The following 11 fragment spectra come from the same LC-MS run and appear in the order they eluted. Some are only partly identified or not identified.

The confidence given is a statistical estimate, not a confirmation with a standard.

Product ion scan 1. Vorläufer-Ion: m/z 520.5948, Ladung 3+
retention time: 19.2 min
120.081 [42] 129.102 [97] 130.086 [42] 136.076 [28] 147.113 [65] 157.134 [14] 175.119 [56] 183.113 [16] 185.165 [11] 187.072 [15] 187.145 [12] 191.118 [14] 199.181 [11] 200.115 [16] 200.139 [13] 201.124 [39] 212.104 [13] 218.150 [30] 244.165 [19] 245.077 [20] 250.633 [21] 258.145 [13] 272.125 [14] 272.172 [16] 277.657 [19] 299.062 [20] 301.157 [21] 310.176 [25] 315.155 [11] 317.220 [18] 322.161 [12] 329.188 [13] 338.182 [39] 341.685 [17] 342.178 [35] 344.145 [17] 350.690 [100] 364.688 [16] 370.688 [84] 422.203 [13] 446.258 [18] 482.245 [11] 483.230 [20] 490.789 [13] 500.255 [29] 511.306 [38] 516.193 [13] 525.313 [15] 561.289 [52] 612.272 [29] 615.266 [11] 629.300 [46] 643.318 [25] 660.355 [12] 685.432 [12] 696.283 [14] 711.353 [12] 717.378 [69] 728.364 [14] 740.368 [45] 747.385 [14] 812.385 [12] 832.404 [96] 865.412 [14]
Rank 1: (carb)-RKGDEVDGVDEVAK (confidence 99%)
Identified fragments:
mz,ion
129.10,y1-H2O
832.40,y8
717.38,y7
147.11,y1
561.29,y5
629.30,b5
130.09,y1-NH3
201.12,y2-NH3
218.15,y2
500.26,b4
612.27,b5-NH3
250.63,b4^2
245.08,int(DE)
483.23,b4-NH3
446.26,y4
317.22,y3
344.15,int(DEV)
200.12,b1
364.69,b6^2
272.13,int(VDG)
728.36,b6
422.20,b7^2
200.14,y2-H2O
660.36,y6
315.16,b5^2
482.25,b4-H2O

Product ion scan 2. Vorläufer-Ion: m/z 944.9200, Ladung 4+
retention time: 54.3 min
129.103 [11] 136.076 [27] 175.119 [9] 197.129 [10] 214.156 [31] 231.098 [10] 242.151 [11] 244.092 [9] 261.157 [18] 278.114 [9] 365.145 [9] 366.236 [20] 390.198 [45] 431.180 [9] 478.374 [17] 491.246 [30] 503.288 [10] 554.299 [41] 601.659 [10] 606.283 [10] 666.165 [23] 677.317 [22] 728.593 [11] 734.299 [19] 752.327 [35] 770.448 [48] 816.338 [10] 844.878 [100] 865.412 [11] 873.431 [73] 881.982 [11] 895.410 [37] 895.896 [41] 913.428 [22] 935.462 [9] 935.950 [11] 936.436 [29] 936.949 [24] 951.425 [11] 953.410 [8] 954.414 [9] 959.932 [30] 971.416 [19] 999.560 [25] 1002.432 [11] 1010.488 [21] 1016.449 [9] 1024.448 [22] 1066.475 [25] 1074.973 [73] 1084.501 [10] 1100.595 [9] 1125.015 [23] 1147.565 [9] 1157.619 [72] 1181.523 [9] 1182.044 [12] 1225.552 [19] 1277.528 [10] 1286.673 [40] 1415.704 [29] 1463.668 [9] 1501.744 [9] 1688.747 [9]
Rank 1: QISYNYSDLDQSNVTEETPEGEEHHPVADTENK isolated at M+1 (confidence 60%); else QISYNYSDLDQSN(deam)VTEETPEGEEHHPVADTENK (confidence 25%); else QISYNYSDLDQ(deam)SNVTEETPEGEEHHPVADTENK (confidence 5%)
Identified fragments (first sequence):
mz,ion
844.88,y15^2
1074.97,y19^2
873.43,y8
390.20,y3
895.41,y16^2
752.33,b6-NH3
214.16,a2
491.25,y4
959.93,y17^2
136.08,imm Y
1066.48,b9-H2O
1024.45,y18^2
677.32,y6
1010.49,y9
971.42,b8
261.16,y2
129.10,y1-H2O
951.43,y17-NH3^2
242.15,b2
606.28,b5
1084.50,b9
197.13,int(PV)
231.10,int(TE)
1181.52,y21^2
431.18,int(SDLD)
365.15,int(SYN)
278.11,int(YN)
1688.75,y15
1147.57,y10
244.09,int(DQ)
954.41,b8-H2O M+1
953.41,b8-H2O

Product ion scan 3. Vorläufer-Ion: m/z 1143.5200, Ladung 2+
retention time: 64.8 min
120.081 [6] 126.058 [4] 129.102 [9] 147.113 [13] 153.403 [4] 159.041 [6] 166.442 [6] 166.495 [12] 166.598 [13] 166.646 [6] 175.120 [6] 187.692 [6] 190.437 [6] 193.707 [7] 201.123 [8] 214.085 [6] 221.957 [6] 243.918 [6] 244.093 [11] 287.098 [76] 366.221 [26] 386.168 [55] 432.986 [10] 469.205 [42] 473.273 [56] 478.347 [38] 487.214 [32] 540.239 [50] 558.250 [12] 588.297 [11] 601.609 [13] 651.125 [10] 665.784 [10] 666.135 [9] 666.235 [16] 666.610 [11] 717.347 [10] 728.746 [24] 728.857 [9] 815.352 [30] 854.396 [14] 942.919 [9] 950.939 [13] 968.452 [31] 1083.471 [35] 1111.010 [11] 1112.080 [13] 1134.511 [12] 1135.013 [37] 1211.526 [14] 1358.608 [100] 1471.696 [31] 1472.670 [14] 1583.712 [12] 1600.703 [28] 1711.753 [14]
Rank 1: (carb)-DQVTAQEIFQDNHEDGPTAK (confidence 99%)
Identified fragments:
mz,ion
1358.61,y12
287.10,b2
473.27,y5
386.17,b3
540.24,b5-H2O
469.21,b4-H2O
1135.01,prec-NH3^2
1083.47,y10
487.21,b4
1471.70,y13
968.45,y9
815.35,b7
1600.70,y14
854.40,y8
1211.53,y11
1711.75,y15-NH3
950.94,y17^2
147.11,y1
1134.51,prec-H2O^2
1583.71,y14-NH3
558.25,b5
588.30,y6
244.09,int(QD)
717.35,y7
129.10,y1-H2O
201.12,y2-NH3
159.04,b1
120.08,imm F

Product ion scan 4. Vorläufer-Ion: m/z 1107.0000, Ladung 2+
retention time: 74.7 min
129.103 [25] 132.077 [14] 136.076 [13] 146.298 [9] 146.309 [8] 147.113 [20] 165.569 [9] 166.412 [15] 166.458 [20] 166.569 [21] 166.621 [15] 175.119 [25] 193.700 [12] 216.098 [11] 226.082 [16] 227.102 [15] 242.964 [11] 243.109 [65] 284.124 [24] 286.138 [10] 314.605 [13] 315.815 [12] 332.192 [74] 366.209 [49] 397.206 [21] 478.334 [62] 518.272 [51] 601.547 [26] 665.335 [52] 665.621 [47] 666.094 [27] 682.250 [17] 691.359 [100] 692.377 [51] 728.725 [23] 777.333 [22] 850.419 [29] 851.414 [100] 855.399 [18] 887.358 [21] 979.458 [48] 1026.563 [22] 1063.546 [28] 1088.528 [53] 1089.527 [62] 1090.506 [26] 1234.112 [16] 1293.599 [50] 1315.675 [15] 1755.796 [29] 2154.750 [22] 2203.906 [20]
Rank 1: NQSQGYNQWQQ(deam)GQFWGQK (confidence 60%); else NQSQGYNQWQQGQ(deam)FWGQK (confidence 40%)
Identified fragments (first sequence):
mz,ion
332.19,y3
243.11,b2
665.34,y5
518.27,y4
1293.60,y10
979.46,y8
850.42,y7
1755.80,y14
1090.51,y9-NH3
129.10,y1-H2O
147.11,y1
226.08,b2-NH3
136.08,imm Y

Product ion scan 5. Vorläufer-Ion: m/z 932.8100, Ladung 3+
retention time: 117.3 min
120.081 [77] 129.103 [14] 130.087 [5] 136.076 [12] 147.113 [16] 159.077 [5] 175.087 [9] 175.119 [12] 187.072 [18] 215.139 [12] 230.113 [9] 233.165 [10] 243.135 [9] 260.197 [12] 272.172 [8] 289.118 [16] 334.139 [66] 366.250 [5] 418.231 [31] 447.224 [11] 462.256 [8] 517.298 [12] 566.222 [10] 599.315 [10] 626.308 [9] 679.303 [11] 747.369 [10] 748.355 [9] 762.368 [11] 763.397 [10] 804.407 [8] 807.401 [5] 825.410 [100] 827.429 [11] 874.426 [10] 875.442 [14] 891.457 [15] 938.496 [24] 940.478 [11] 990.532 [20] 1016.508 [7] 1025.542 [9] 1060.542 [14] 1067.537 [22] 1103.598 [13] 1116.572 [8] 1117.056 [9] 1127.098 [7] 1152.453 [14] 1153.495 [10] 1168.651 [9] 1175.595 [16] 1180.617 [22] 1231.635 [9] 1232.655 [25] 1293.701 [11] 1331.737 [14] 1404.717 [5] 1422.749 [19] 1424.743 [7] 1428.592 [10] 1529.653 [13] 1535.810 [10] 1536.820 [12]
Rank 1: DAFITQAQEQQIELLEIPEHSDIK isolated at M+1 (confidence 70%); else DAFITQ(deam)AQEQQIELLEIPEHSDIK (confidence 15%)
Identified fragments (first sequence):
mz,ion
825.41,y7
120.08,imm F
334.14,b3
938.50,y8
1180.62,y10
1067.54,y9
1422.75,y12
187.07,b2
147.11,y1
1060.54,y18^2
129.10,y1-H2O
260.20,y2
215.14,int(IT)
1293.70,y11
679.30,int(PEHSDI)
447.22,b4
599.32,y5
747.37,b7
566.22,int(PEHSD)
243.14,int(IE)
230.11,int(TQ)
1231.64,y21^2
462.26,y4
1016.51,y17-NH3^2
159.08,a2
130.09,y1-NH3
807.40,y7-H2O

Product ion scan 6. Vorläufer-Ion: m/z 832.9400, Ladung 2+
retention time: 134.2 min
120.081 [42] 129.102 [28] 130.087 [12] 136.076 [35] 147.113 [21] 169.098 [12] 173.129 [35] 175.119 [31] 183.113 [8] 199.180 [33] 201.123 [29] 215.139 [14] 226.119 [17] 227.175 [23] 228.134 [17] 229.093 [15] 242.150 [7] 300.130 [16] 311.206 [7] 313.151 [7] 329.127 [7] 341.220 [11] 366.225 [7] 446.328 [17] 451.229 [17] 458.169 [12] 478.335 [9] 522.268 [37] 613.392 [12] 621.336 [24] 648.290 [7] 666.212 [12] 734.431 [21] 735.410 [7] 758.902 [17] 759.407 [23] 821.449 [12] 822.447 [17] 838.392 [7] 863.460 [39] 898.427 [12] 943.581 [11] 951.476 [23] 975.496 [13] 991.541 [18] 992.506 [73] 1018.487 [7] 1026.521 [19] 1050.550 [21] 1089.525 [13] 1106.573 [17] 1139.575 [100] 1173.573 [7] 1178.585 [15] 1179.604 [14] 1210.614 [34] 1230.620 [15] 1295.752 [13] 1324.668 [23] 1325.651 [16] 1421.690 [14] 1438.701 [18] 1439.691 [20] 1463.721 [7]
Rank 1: LLNNAFEELVAFQ(deam)R (confidence 99%)
Identified fragments:
mz,ion
1139.58,y9
992.51,y8
120.08,imm F
863.46,y7
522.27,y4
1210.61,y10
199.18,a2
175.12,y1
621.34,y5
1324.67,y11
227.18,b2
734.43,y6
1026.52,b9-H2O
1438.70,y12
451.23,y3
228.13,int(LN)
300.13,int(NNA)
229.09,int(NN)
1421.69,y12-NH3
341.22,b3

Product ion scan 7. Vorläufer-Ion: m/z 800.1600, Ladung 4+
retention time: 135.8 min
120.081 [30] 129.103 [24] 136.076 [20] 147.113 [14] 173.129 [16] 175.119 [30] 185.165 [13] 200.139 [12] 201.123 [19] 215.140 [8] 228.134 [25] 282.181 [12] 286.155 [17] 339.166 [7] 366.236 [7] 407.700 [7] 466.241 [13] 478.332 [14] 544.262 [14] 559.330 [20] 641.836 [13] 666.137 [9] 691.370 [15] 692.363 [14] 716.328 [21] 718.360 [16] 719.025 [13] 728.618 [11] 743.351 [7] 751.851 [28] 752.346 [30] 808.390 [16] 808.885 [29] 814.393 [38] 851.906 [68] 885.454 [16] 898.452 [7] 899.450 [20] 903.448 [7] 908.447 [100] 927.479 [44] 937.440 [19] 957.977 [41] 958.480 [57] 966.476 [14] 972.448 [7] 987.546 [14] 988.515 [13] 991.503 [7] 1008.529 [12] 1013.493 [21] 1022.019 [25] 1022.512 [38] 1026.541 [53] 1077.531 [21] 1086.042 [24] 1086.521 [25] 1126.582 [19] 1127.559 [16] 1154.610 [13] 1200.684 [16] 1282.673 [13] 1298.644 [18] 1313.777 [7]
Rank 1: KPTETQELVQQVLSLATQDSDNPDLRDR isolated at M+1 (confidence 90%)
Identified fragments:
mz,ion
908.45,y16^2
851.91,y15^2
958.48,y17^2 M+1
1026.54,b9
927.48,b8
957.98,y17^2
1022.51,y18^2 M+1
814.39,b7
175.12,y1
752.35,y13^2 M+1
808.89,y14^2 M+1
751.85,y13^2
1022.02,y18^2
228.13,int(VQ)
1086.04,y19^2
1013.49,y18-NH3^2
1077.53,y19-NH3^2
716.33,y12^2
899.45,y16-H2O^2
559.33,y4
1126.58,y20-H2O^2
201.12,int(LS)
808.39,y14^2
718.36,y25^4
885.45,y7
173.13,int(LS-CO)
691.37,b12^2
544.26,y9^2
641.84,b11^2
1282.67,b11
1154.61,b10
1008.53,b9-H2O
200.14,int(VQ-CO)
407.70,b7^2

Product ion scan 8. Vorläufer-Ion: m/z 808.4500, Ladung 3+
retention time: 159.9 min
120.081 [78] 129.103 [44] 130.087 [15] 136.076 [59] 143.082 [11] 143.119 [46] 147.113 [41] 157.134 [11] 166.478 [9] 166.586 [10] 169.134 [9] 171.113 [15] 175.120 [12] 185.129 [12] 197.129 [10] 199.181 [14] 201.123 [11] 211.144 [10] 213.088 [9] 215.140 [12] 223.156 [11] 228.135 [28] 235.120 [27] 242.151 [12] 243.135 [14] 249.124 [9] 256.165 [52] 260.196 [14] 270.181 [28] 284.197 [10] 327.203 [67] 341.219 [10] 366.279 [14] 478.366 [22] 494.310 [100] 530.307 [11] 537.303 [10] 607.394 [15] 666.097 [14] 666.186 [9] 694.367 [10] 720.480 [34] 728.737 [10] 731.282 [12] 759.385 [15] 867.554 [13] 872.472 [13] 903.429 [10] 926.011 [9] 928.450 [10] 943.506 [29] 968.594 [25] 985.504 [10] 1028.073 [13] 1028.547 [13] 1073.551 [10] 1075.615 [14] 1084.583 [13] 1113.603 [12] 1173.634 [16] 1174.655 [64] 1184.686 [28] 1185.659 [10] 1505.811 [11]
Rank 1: AALLN(deam)AILHSAYSETFLLPHLK (confidence 90%); else AALLNAILHSAYSETFLLPHLK isolated at M+1 (confidence 5%)
Identified fragments (first sequence):
mz,ion
494.31,y4
120.08,imm F
136.08,imm Y
256.17,b3
129.10,y1-H2O
147.11,y1
720.48,y6
1184.69,y10
235.12,int(PH)
968.59,y8
130.09,y1-NH3
607.39,y5
260.20,y2
1084.58,y19^2
867.55,y7
185.13,int(AL)
143.08,b2
157.13,int(AL-CO)
1505.81,y13
537.30,b6-H2O
211.14,int(LP)
926.01,y16-H2O^2
249.12,int(TF)

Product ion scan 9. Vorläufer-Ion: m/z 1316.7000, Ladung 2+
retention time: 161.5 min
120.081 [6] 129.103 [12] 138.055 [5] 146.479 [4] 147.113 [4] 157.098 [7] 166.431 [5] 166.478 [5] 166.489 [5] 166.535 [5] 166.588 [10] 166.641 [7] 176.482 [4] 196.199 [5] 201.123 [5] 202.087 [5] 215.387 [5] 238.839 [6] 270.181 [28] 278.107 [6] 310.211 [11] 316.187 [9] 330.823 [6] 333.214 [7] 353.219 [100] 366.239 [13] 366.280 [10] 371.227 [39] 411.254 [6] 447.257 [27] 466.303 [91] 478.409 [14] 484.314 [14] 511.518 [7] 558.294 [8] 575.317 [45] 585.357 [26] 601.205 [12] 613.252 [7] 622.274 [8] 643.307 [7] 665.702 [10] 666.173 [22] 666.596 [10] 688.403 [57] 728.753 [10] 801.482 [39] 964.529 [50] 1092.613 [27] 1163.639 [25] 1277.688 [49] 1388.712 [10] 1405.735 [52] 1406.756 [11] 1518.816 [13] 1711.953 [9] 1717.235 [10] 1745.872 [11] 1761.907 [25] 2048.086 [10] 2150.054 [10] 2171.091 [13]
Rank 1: (carb)-IITITGTQDQIQNAQYLLQNSVK (confidence 99%)
Identified fragments:
mz,ion
353.22,b3-H2O
466.30,b4-H2O
688.40,y6
1405.74,y12
964.53,y8
1277.69,y11
575.32,y5
801.48,y7
371.23,b3
270.18,b2
447.26,y4
1092.61,y9
585.36,b5
1163.64,y10
1761.91,y15
484.31,b4
1518.82,y13
129.10,a1
1388.71,y12-NH3
316.19,y3-NH3
558.29,y5-NH3
157.10,b1
333.21,y3
147.11,y1

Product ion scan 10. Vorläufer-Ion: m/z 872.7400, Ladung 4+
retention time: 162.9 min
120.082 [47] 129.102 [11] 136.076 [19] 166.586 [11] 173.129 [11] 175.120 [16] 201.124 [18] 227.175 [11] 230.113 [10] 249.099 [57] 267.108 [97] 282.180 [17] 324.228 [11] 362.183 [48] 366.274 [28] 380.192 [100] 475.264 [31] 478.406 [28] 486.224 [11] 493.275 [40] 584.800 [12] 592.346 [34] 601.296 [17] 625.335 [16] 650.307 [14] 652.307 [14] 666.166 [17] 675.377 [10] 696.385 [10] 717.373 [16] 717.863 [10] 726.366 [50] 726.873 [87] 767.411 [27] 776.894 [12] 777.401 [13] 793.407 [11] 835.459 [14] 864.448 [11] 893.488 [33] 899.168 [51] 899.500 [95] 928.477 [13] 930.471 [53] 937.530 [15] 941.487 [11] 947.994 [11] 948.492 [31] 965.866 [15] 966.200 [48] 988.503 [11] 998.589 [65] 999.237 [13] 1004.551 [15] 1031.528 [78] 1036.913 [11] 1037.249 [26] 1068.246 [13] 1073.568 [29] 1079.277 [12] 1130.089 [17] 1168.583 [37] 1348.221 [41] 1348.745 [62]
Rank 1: EHLLVSIPLLINHLQAESIVVHTYAAHALER isolated at M+1 (confidence 90%)
Identified fragments:
mz,ion
380.19,b3
267.11,b2
899.50,y24^3 M+1
1031.53,y9
249.10,b2-H2O
930.47,y8
899.17,y24^3
362.18,b3-H2O
966.20,y26^3 M+1
1348.22,y24^2
493.28,b4
1168.58,y10
592.35,b5
948.49,y17^2 M+1
475.26,b4-H2O
767.41,y7
136.08,imm Y
201.12,int(SI)
1130.09,y20^2
175.12,y1
625.34,y5
1004.55,b18^2
965.87,y26^3
584.80,y10^2
324.23,int(IPL)
173.13,int(SI-CO)
227.18,int(LL)
947.99,y17^2
696.39,y6

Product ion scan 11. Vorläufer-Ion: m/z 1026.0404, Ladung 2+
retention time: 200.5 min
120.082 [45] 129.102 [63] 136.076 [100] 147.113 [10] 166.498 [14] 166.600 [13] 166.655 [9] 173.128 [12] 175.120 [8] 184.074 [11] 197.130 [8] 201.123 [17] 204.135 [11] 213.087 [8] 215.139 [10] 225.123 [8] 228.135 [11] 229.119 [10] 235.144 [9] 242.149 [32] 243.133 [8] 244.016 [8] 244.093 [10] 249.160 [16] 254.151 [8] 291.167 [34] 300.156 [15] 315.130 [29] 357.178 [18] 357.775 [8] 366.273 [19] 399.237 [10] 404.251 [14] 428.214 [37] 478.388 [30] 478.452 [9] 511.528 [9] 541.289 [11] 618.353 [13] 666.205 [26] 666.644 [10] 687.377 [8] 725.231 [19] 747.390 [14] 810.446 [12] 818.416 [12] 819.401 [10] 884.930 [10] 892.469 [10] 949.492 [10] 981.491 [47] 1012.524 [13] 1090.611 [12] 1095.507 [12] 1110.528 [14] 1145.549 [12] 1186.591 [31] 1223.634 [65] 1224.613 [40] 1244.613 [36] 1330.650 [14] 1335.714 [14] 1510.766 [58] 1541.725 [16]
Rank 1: IQDALSTVLQ(deam)YAEDVLSGK (confidence 99%)
Identified fragments:
mz,ion
136.08,imm Y
129.10,y1-H2O
1510.77,y14
981.49,y9
428.21,b4
291.17,y3
242.15,b2
315.13,int(QDA)
357.18,b3
201.12,int(LS)
300.16,int(DAL)
747.39,y7
1110.53,y10
404.25,y4
618.35,y6
818.42,y8
810.45,b8-H2O
173.13,int(LS-CO)
204.14,y2
244.09,int(QD)
215.14,int(LQ(deam)-CO)
147.11,y1
243.13,int(LQ(deam))
225.12,b2-NH3

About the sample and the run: Taxon: Homo sapiens. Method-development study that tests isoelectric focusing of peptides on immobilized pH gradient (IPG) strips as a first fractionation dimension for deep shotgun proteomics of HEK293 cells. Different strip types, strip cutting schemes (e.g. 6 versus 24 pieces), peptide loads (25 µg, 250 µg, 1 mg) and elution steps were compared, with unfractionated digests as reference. Sample conditions: strain: HEK293; material: cells; dose: 25 µg peptide. The proteins had been digested by trypsin. Frag. method: HCD.